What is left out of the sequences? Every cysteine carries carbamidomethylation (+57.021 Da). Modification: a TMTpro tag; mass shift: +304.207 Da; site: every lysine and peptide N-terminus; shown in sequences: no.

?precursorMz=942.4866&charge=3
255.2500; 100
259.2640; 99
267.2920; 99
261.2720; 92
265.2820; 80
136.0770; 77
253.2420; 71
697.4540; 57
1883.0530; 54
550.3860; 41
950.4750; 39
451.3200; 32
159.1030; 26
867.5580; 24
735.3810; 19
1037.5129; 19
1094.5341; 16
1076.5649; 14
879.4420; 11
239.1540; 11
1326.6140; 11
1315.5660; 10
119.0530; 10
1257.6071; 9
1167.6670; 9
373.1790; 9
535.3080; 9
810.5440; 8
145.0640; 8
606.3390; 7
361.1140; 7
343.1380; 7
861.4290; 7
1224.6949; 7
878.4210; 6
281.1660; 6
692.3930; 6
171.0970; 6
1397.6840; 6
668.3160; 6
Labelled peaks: 451.3200 -> y1; 550.3860 -> y2; 697.4540 -> y3; 810.5440 -> y4; 867.5580 -> y5; 1167.6670 -> y8; 1224.6949 -> y9; 535.3080 -> b2; 606.3390 -> b3; 735.3810 -> b4; 879.4420 -> b6; 950.4750 -> b7; 1037.5129 -> b8; 1094.5341 -> b9; 1257.6071 -> b10; 861.4290 -> b6-H2O; 1326.6140 -> b11-H2O; 136.0770 -> Y immonium
Call: TEAESGASGYSVTGGGDQGLFVK
Match confidence: 99%
Theoretical neutral mass: 2824.4376 Da
Backbone bonds with an ion: 15 of 22
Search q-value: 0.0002
Neutral mass: 2824.438 Da
Order taken from the database: T1-E2, S5-G6, S11-G14, G16-Q18

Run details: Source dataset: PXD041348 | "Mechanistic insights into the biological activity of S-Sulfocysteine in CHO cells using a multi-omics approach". Material from Cricetulus griseus was analysed. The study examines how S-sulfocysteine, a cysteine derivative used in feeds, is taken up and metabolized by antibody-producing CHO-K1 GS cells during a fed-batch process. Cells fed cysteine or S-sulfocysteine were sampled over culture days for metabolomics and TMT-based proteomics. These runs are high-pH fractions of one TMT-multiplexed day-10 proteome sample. The sample: run type: fraction series; strain: CHO-K1 GS; material: cells; extract: tryptic peptides, high pH reversed-phase fraction; fraction: fraction 2. Protein digestion was performed with trypsin. The instrument was timsTOF Pro.